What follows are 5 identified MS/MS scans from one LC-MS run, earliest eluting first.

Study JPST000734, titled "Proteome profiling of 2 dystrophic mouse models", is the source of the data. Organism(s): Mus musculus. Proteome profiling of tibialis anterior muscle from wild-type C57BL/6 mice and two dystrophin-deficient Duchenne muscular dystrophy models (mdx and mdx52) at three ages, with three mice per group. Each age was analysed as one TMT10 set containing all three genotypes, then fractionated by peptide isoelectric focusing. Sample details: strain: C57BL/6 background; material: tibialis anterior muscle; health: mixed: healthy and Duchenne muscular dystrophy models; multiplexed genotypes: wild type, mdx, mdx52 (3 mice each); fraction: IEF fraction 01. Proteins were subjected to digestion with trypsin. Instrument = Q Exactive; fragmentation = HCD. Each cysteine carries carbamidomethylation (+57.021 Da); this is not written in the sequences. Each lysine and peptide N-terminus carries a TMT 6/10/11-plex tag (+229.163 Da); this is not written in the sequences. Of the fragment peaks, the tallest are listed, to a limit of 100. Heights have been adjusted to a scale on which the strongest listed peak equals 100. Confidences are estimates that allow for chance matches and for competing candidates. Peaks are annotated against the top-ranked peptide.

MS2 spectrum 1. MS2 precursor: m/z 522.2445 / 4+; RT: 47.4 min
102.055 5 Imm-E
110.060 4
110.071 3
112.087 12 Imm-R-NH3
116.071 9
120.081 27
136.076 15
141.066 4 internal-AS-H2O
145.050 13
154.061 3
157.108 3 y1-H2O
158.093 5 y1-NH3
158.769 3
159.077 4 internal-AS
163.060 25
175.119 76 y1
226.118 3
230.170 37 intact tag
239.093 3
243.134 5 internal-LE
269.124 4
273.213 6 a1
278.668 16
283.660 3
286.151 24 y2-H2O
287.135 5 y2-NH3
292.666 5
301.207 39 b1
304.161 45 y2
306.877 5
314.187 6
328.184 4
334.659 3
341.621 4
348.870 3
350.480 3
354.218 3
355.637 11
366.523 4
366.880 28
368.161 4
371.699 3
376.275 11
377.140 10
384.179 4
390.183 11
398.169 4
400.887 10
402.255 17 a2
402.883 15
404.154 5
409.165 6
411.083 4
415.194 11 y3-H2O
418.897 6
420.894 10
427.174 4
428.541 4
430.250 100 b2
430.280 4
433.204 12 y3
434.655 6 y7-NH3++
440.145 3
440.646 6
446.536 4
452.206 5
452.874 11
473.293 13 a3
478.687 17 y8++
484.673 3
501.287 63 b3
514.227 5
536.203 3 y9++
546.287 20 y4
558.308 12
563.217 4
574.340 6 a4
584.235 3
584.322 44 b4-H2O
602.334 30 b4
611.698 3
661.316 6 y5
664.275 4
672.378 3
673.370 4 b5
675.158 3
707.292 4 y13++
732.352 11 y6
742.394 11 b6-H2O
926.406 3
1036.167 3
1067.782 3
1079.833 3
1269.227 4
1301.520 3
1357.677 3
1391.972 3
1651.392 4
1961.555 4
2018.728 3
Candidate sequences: {"AEATASALADADADLEER plus a potassium ion in place of a proton (+37.956 Da), site not determined": "fairly confident"}
Protein's organism: Mus musculus; Precursor neutral mass: 2084.949 Da

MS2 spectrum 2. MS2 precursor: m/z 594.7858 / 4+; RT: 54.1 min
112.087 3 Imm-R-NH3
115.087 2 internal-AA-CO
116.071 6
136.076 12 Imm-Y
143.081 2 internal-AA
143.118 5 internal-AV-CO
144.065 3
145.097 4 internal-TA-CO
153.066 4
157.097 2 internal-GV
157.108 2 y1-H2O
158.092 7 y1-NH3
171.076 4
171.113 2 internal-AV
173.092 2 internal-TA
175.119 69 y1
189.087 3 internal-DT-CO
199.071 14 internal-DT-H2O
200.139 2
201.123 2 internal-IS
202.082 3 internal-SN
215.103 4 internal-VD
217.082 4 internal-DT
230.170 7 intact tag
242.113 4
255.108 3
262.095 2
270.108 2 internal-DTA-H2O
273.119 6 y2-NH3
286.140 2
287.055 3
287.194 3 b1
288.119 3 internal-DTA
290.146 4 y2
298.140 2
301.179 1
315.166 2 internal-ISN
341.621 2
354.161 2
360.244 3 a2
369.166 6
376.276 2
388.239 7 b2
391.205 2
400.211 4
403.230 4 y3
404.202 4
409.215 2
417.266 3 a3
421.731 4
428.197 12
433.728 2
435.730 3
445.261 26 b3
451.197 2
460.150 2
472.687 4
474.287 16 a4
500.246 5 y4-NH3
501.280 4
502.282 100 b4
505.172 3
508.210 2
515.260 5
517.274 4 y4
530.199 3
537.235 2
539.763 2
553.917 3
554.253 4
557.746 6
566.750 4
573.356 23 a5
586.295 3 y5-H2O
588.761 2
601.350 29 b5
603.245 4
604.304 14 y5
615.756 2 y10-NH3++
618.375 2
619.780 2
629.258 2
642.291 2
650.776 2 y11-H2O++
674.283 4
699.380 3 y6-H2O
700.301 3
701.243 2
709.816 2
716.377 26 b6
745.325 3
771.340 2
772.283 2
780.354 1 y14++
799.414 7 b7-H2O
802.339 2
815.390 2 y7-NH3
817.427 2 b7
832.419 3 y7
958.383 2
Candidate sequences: {"GTGGVDTAAVADVYDISNIDR plus a calcium ion in place of two protons (+37.947 Da), site not determined": "fairly confident"}
Protein's organism: Mus musculus; Precursor neutral mass: 2375.114 Da

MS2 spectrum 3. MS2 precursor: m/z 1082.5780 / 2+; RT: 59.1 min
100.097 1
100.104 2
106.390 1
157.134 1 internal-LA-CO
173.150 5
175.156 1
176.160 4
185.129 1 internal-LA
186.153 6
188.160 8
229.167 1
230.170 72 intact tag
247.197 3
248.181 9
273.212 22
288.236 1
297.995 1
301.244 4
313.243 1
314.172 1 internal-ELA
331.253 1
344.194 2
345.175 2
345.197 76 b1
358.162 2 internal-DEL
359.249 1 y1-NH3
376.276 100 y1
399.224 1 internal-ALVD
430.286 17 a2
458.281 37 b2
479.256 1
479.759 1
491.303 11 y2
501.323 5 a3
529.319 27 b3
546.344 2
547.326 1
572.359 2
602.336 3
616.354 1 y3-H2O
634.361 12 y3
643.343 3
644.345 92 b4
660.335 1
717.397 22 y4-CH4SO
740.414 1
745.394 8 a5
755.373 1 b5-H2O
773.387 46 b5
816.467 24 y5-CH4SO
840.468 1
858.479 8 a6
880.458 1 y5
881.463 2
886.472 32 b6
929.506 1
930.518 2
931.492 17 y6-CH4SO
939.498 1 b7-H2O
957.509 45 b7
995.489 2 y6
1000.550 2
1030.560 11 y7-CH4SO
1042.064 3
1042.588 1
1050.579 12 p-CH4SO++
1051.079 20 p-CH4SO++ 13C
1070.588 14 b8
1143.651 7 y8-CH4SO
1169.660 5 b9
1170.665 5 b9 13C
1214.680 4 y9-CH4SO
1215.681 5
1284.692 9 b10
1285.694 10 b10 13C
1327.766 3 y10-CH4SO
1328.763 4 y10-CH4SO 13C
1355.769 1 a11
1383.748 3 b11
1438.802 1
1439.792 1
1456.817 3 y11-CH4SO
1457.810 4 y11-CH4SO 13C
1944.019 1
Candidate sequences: {"DLADELALVDVM(ox)E(me)DK": "fairly confident"}
Modifications: oxidation on M12 and methylation on E13; Molecular formula: C88[13C]8H160N18[15N]2O33S; Matched intensity: 88%; Cleavages seen: 14 of 14; Protein's organism: Mus musculus; Precursor neutral mass: 2163.141 Da; Order not shown by the fragments: none

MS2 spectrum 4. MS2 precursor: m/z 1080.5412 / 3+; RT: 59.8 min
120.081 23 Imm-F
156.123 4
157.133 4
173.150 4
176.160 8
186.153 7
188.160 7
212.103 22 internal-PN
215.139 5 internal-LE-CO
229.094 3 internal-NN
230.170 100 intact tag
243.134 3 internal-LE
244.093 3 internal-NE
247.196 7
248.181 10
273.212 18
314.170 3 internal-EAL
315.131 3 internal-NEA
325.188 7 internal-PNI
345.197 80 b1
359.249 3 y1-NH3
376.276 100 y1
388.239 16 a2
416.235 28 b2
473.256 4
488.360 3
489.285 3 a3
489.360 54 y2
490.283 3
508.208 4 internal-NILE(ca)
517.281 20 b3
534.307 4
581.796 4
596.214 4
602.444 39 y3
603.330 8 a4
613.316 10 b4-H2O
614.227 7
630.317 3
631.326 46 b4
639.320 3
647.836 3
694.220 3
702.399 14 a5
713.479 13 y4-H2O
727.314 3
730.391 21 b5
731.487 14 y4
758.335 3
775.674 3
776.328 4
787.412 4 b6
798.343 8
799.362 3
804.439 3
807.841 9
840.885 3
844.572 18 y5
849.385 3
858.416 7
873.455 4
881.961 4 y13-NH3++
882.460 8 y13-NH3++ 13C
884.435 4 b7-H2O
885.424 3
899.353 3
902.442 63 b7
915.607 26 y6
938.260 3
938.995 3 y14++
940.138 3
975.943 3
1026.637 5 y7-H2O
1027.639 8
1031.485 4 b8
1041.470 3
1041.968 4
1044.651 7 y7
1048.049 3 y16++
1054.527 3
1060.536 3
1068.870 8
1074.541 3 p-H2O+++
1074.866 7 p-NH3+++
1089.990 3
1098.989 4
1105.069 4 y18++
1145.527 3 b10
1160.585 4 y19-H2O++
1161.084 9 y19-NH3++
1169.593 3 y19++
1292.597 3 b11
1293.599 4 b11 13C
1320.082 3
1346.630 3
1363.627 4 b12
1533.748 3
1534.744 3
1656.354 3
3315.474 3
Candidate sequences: {"DATNVGDEGGFAPNILENNEALELLK with a calcium ion in place of two protons (+37.947 Da) (unlocalised)": "fairly confident"}
Protein's organism: Mus musculus; Precursor neutral mass: 3238.602 Da

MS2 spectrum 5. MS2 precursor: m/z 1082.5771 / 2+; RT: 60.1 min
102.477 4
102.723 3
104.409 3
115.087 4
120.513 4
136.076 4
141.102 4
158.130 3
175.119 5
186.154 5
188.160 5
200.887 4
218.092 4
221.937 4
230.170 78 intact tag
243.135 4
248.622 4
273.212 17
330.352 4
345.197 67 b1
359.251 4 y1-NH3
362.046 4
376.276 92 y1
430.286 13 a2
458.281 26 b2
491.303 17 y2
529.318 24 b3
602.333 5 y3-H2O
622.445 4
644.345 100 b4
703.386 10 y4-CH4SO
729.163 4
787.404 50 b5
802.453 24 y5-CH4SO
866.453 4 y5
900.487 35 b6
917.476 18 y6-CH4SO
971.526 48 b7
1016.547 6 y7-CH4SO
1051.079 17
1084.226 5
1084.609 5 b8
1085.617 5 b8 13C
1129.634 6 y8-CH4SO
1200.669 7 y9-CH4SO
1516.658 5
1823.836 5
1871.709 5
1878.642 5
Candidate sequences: {"DLADE(me)LALVDVM(ox)EDK": "fairly confident"}
Modifications: methylation on E5 and oxidation on M12; Molecular formula: C88[13C]8H160N18[15N]2O33S; Matched intensity: 82%; Cleavages seen: 11 of 14; Protein's organism: Mus musculus; Precursor neutral mass: 2163.140 Da; Order not shown by the fragments: V9-D10, V11-E13